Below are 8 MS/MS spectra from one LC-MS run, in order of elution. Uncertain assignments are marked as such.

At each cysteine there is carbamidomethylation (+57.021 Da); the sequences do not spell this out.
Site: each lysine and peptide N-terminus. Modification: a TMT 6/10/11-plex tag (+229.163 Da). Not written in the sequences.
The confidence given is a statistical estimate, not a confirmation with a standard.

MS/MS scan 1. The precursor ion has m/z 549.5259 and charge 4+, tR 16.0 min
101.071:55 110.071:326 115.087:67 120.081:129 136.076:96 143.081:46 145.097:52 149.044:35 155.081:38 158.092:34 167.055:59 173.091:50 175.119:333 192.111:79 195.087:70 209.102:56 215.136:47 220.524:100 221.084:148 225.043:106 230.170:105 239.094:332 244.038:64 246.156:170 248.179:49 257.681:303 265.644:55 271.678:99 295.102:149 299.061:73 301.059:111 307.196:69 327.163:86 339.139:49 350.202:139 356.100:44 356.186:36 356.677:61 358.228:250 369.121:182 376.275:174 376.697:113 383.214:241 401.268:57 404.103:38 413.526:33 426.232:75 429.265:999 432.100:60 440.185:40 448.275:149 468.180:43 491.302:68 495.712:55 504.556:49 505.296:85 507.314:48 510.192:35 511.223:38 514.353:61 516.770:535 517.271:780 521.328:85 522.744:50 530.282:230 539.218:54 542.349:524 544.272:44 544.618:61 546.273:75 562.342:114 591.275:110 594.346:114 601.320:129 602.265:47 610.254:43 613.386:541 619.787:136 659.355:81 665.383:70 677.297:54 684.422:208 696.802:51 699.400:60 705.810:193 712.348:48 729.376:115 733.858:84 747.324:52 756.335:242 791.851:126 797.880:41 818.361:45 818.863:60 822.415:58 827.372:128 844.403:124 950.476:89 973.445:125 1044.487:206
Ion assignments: immonium Q = 101.071 | immonium H = 110.071 | internal AA-CO = 115.087 | immonium F = 120.081 | internal AA = 143.081 | internal AT-CO = 145.097 | internal AT-H2O = 155.081 | y1-NH3 = 158.092 | internal AT = 173.091 | y1 = 175.119 | y3 2+ = 192.111 | internal GH = 195.087 | internal HA = 209.102 | tag ion = 230.170 | y2 = 246.156 | y4 2+ = 265.644 | y6-NH3 2+ = 356.677 | b1 = 358.228 | y3 = 383.214 | a2 = 401.268 | y11 3+ = 413.526 | b2 = 429.265 | y14 3+ = 504.556 | a3 = 514.353 | y9 2+ = 522.744 | y4 = 530.282 | b3 = 542.349 | y10 2+ = 591.275 | y5 = 601.320 | b4 = 613.386 | y11 2+ = 619.787 | y12 2+ = 677.297 | b5 = 684.422 | y13-H2O 2+ = 696.802 | y13 2+ = 705.810 | y6-NH3 = 712.348 | y6 = 729.376 | b13 2+ = 733.858 | y14-H2O 2+ = 747.324 | y14 2+ = 756.335 | y15 2+ = 791.851 | b14 2+ = 797.880 | y16-H2O 2+ = 818.361 | y16-NH3 2+ = 818.863 | y16 2+ = 827.372 | y7 = 844.403 | y8 = 973.445 | y9 = 1044.487
Potential peptides:
- QAIAATGDGHAEDQAFHAR (prob. 99%)
Mods: only the fixed ones

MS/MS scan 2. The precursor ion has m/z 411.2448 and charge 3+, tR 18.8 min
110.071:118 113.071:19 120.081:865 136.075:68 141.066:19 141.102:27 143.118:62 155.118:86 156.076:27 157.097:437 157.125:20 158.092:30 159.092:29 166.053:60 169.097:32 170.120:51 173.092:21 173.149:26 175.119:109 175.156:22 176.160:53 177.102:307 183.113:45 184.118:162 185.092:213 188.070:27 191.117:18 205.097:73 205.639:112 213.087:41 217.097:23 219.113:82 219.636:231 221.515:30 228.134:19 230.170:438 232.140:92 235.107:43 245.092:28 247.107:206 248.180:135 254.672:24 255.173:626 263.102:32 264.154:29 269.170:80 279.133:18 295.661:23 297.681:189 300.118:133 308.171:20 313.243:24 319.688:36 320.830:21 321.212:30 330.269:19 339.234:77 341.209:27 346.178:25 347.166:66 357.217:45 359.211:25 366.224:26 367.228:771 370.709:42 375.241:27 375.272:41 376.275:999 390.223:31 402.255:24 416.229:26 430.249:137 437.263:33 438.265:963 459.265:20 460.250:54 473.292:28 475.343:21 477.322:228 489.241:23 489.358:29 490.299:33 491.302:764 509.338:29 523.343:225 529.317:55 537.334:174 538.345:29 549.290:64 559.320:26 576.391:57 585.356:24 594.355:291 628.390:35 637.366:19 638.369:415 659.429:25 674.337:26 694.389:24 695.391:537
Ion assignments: immonium H = 110.071 | immonium F = 120.081 | internal VG = 157.097 | internal GF-CO = 177.102 | b1 2+ = 184.118 | internal GF = 205.097 | b2 2+ = 219.636 | internal AVG = 228.134 | tag ion = 230.170 | internal FD-CO = 235.107 | internal FD = 263.102 | b3 2+ = 269.170 | b4 2+ = 297.681 | y3 2+ = 319.688 | a1 = 339.234 | b1 = 367.228 | y1 = 376.275 | b2 = 438.265 | y2-H2O = 473.292 | y2 = 491.302 | a3 = 509.338 | b3 = 537.334 | b4 = 594.355 | y3 = 638.369 | y4 = 695.391
Potential peptides:
- HAVGFDK (prob. 99%)
Mods: only the fixed ones

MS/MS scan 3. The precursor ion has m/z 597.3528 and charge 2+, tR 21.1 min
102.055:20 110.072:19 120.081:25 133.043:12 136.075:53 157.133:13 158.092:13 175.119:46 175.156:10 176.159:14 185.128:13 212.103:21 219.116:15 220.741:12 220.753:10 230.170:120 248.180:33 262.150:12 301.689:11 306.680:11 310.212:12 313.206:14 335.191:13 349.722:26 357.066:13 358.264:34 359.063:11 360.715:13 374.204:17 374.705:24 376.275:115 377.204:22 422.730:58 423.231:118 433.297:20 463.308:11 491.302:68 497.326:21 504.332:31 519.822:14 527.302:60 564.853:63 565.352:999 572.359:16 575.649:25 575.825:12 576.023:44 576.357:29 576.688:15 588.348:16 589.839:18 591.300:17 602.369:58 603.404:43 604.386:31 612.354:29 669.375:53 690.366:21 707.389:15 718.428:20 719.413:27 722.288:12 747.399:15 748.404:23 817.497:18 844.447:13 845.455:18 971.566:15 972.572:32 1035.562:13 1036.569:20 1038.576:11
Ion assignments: tag ion = 230.170 | y1-H2O = 358.264 | y1 = 376.275 | b1 = 377.204 | y2 = 433.297 | y3 = 504.332 | b3-CH4SO = 527.302 | p-CH4SO 2+ = 565.352 | p-H2O 2+ = 588.348 | b3 = 591.300 | y4 = 603.404 | b4 = 690.366 | y5 = 718.428 | y6 = 817.497
Potential peptides:
- M[+15.9949]VDVAGK (prob. 90%)
Mods: oxidation on M1 | Species: Oceanidesulfovibrio marinus

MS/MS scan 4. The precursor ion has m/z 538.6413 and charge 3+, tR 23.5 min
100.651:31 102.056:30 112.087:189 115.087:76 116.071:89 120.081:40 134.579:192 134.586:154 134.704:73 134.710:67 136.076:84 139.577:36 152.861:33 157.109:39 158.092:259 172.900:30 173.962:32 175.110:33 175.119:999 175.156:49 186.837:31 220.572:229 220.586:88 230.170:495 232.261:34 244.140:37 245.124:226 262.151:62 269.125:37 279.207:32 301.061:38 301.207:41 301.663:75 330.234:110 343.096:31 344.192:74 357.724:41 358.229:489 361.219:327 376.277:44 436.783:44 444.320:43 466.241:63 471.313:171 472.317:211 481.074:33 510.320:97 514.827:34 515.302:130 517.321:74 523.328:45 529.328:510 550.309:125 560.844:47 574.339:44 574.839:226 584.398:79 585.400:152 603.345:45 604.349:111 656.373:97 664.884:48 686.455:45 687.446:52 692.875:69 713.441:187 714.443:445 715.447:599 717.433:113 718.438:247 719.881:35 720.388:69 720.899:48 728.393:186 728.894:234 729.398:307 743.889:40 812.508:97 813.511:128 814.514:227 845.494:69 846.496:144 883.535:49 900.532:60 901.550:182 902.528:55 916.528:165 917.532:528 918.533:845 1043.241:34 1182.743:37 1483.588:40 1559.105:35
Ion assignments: immonium E = 102.056 | immonium R-NH3 = 112.087 | immonium F = 120.081 | immonium Y = 136.076 | y1-H2O = 157.109 | y1-NH3 = 158.092 | y1 = 175.119 | tag ion = 230.170 | b1 = 301.207 | b4 2+ = 436.783 | y3 = 466.241 | b5 2+ = 510.320 | b3 = 515.302 | y6 2+ = 550.309 | b6 2+ = 574.839 | b7 2+ = 656.373
Potential peptides:
- AVDKFEYQR (prob. 99%)
Mods: only the fixed ones | Species: Oceanidesulfovibrio marinus
Probable second peptide in the scan: QIIEVSR (2+, m/z 537.33): y2 = 262.151 | y3 = 361.219 | b2 = 471.313 | b3 = 584.398 | y5 = 603.345 | b4 = 713.441 | b5 = 812.508

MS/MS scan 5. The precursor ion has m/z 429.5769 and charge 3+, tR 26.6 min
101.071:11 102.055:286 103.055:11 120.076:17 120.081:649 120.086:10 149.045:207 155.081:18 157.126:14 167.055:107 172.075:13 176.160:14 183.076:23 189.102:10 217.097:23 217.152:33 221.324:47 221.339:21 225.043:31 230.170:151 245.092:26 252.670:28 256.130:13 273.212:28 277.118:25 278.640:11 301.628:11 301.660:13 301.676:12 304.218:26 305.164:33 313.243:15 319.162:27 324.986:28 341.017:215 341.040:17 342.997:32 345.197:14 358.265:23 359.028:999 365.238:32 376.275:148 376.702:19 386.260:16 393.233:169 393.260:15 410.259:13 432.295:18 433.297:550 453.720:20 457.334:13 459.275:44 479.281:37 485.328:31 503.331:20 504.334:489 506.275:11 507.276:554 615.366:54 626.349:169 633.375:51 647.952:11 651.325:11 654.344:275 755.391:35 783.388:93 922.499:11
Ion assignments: y2 2+ = 217.152 | tag ion = 230.170 | y3 2+ = 252.670 | y1-H2O = 358.265 | y1 = 376.275 | y2 = 433.297 | y3 = 504.334 | a5 = 755.391 | b5 = 783.388
Potential peptides:
- TSMYAAGK (prob. 65%)

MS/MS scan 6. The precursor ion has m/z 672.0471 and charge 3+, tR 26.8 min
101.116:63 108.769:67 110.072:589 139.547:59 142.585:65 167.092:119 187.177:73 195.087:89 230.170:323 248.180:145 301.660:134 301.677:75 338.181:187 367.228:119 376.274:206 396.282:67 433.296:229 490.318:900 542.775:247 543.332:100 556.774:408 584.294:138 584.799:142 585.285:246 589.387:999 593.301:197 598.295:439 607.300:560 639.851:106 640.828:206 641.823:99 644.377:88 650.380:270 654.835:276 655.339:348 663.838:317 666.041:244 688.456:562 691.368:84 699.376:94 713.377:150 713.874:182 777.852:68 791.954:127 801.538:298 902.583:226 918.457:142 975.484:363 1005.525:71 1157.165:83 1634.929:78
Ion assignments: immonium H = 110.072 | internal GH-CO = 167.092 | internal GH = 195.087 | tag ion = 230.170 | y1 = 376.274 | y2 = 433.296 | y3 = 490.318 | b9 2+ = 556.774 | y4 = 589.387 | b10-H2O 2+ = 598.295 | b10 2+ = 607.300 | b11-H2O 2+ = 654.835 | b11-H2O 2+ 13C = 655.339 | b11 2+ = 663.838 | p-H2O 3+ = 666.041 | y5 = 688.456 | b12 2+ = 713.377 | b12 2+ 13C = 713.874 | y6 = 801.538 | y7 = 902.583 | b7 = 918.457 | b8 = 975.484
Potential peptides:
- FQGGNNAGHTLVVGGK (prob. 99%)
Mods: only the fixed ones | Species: Oceanidesulfovibrio marinus

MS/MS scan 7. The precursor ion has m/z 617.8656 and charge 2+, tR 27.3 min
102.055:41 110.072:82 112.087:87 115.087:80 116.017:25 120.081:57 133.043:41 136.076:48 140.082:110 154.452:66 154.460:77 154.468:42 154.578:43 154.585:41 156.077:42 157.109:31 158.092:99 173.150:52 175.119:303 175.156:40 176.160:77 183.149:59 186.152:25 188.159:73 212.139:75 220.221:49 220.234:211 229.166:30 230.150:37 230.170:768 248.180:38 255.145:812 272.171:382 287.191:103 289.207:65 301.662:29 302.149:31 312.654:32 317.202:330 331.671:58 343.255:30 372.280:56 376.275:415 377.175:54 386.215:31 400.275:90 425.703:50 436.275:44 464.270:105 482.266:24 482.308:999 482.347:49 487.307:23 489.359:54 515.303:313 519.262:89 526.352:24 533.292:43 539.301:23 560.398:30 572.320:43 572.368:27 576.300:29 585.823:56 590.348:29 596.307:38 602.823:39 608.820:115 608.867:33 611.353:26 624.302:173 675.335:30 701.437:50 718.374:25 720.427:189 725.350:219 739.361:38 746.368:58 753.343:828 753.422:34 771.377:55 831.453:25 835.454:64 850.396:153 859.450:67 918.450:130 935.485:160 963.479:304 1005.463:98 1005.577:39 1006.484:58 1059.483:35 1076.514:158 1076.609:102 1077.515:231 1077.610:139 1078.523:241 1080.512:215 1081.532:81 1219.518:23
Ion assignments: immonium C(cam) = 133.043 | tag ion = 230.170 | b1 = 287.191 | a2 = 372.280 | y1 = 376.275 | b2 = 400.275 | a3 = 487.307 | y2 = 489.359 | b3 = 515.303 | y3 = 560.398 | p-H2O 2+ = 608.867 | b4 = 675.335 | a5 = 718.374 | y4 = 720.427 | b5 = 746.368 | a6 = 831.453 | y5 = 835.454 | b6 = 859.450
Potential peptides:
- GLDCAIK (prob. 90%)
Mods: only the fixed ones | Species: Oceanidesulfovibrio marinus
Probable second peptide in the scan: SFCEPIPR (2+, m/z 617.83): y1 = 175.119 | y2 = 272.171 | b2 = 464.270 | y4 = 482.308 | y5 = 611.353 | b3 = 624.302 | b4 = 753.343 | y6 = 771.377 | b5 = 850.396 | y7 = 918.450 | b6 = 963.479

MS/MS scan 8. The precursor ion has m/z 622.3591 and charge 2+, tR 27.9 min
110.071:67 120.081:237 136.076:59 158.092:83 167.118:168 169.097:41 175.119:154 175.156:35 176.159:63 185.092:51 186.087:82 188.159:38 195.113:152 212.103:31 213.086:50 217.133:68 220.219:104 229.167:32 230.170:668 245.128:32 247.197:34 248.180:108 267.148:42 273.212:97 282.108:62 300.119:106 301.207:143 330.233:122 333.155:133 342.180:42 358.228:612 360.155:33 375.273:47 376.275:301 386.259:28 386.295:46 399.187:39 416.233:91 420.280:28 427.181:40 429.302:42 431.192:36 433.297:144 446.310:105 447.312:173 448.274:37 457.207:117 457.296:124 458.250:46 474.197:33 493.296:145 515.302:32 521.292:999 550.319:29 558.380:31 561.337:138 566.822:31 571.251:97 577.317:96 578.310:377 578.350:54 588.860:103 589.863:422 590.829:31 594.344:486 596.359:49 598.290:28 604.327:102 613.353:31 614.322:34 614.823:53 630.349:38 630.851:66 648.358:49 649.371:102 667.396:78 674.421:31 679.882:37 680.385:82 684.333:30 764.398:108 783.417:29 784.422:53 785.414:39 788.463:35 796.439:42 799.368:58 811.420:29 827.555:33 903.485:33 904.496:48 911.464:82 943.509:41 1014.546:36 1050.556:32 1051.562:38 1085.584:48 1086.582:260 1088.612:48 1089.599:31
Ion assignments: immonium F = 120.081 | immonium Y = 136.076 | tag ion = 230.170 | a1 = 273.212 | b1 = 301.207 | y1 = 376.275 | a2 = 420.280 | y2 = 433.297 | b2 = 448.274 | b3 = 577.317 | y3-H2O = 578.350 | y3 = 596.359 | p-H2O 2+ = 613.353 | b4-H2O = 630.349 | b4 = 648.358 | y4 = 667.396 | a5 = 783.417 | y5 = 796.439 | b5 = 811.420 | y6 = 943.509
Potential peptides:
- AFEAYGK (prob. 90%)
Mods: only the fixed ones | Species: Oceanidesulfovibrio marinus

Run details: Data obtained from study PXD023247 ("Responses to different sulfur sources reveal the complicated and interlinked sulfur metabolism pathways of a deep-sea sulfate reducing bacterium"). Organism(s): Oceanidesulfovibrio marinus. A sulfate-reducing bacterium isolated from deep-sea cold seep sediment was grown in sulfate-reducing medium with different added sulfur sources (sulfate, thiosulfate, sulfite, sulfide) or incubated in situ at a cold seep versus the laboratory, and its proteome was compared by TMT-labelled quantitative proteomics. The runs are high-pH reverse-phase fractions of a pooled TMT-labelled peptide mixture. Protein cleavage by trypsin. For these measurements the instrument was Q Exactive Plus and fragmentation was done by HCD.